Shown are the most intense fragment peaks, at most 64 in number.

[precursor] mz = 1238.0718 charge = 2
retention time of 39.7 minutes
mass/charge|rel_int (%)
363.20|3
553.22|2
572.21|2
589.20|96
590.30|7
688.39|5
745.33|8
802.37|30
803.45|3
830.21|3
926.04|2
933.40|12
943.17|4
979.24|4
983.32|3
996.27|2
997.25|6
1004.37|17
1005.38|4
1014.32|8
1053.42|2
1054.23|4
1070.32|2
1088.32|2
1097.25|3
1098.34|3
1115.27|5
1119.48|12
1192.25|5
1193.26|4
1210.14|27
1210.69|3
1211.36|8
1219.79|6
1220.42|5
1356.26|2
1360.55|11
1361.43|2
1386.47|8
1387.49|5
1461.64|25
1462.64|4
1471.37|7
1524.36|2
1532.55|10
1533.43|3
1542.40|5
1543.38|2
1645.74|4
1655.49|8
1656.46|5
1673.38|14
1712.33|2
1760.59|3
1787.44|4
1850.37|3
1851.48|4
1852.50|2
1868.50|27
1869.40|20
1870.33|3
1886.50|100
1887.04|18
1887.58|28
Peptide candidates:
#1 NDAVADEDLATIQDAMGGVPESTR (99%)
Modified residues: none | Formula: C100H163N29O42S | Calculated mass: 2474.1231 Da | Error: +2.4 ppm | Protein: Probable coiled coil protein (VNG_0849C, Q9HR60) | Protein's organism: Halobacterium salinarum | Order not shown by the fragments: N1-E7, I12-Q13, P20-E21, S22-R24
Ion assignments: 363.20 y3, 572.21 y5-NH3, 589.20 y5, 590.30 y5 M+1, 688.39 y6, 745.33 y7, 802.37 y8, 803.45 y8 M+1, 830.21 b8, 933.40 y9, 943.17 b9, 996.27 b10-H2O, 997.25 b10-NH3, 1004.37 y10, 1005.38 y10 M+1, 1014.32 b10, 1097.25 b11-H2O, 1115.27 b11, 1119.48 y11, 1360.55 y13, 1361.43 y13 M+1, 1461.64 y14, 1462.64 y14 M+1, 1471.37 b14, 1532.55 y15, 1533.43 y15 M+1, 1542.40 b15, 1543.38 b15 M+1, 1655.49 b16-H2O, 1673.38 b16, 1760.59 y17, 1868.50 b19-H2O, 1869.40 b19-H2O M+1, 1886.50 b19

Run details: Organisms in this study: Halobacterium salinarum and Homo sapiens. Cells lysed; gas vesicles removed by flotation and ultracentrifugation (GV-depleted lysate); proteins trypsin-digested, C18 spin-column cleanup; LC-MS/MS on LTQ-Orbitrap XL, SEQUEST search. Conditions of this sample: strain: NRC-1; material: gas vesicle-depleted cell lysate; medium: complex Halobacterium medium with trace metals (CM+). Proteins were subjected to digestion with trypsin. How were the ions fragmented? By CID. Fragment m/z values are accurate only to about 0.5.